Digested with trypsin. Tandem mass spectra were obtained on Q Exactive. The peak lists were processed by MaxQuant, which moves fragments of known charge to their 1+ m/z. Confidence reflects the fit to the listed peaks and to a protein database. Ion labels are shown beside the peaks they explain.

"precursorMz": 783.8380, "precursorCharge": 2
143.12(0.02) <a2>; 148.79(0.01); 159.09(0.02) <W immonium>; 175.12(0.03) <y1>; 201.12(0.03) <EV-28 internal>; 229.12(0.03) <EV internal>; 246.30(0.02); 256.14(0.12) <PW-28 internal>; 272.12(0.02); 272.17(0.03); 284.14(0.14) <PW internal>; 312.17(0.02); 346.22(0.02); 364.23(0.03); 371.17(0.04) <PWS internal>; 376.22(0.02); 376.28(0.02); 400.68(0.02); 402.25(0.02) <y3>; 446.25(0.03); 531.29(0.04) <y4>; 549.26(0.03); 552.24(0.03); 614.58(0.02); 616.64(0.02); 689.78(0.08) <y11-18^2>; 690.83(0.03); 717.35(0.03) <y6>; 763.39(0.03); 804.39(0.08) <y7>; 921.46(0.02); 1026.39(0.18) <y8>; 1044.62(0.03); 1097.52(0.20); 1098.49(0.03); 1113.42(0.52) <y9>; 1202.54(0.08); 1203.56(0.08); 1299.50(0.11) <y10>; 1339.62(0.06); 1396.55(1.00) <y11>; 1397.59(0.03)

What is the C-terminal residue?
Arginine (R).

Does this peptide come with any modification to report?
Yes - cysteinylation on C6.

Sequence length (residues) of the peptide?
13 residues in total.

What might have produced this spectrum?
1) GLPWSC[Cysteinyl]SADEVQR, probable, 90%

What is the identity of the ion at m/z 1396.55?
Ion y11 is the peak at m/z 1396.55: the last 11 residues (PWSCSADEVQR), charge 1+.

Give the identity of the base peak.
The ion at m/z 1396.55 is y11, corresponding to the last 11 residues (PWSCSADEVQR), charge 1+.

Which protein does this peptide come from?
Heterogeneous nuclear ribonucleoprotein H (HNRNPH1, P31943), residues 17 to 29.